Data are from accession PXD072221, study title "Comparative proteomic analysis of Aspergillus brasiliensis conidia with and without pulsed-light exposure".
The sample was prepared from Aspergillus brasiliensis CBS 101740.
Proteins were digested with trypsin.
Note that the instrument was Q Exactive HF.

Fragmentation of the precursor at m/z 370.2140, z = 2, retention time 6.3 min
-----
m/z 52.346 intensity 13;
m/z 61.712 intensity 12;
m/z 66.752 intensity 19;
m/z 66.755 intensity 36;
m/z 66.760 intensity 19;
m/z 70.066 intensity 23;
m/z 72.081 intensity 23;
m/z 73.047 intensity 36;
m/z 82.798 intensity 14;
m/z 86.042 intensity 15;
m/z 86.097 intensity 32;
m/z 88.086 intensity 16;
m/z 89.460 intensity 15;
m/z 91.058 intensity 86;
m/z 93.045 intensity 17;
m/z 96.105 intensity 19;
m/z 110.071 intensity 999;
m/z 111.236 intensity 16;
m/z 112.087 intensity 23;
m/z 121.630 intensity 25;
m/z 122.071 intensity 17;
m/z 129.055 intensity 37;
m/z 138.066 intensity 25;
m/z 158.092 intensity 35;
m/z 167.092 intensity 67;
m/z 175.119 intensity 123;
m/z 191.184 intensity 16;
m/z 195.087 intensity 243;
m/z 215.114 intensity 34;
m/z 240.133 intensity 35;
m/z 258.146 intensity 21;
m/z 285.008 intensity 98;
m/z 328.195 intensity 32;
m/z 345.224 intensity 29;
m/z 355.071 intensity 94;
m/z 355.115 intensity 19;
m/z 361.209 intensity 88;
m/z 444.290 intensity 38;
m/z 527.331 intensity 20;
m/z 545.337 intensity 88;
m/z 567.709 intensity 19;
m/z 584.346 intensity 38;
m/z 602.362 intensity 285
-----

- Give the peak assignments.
  immonium V (72.08), immonium L/I (86.10), immonium H (110.07), immonium R-17 (112.09), y1-17 (158.09), a2 (167.09), y1 (175.12), b2 (195.09), y2-17 (215.11), GTV-18 internal (240.13), GTV internal (258.15), y3-17 (328.20), y3 (345.22), precursor-18^2 (361.21), y4 (444.29), y5-18 (527.33), y5 (545.34), y6-18 (584.35), y6 (602.36)

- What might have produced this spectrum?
  HGTVLGR
Reliability: 0.99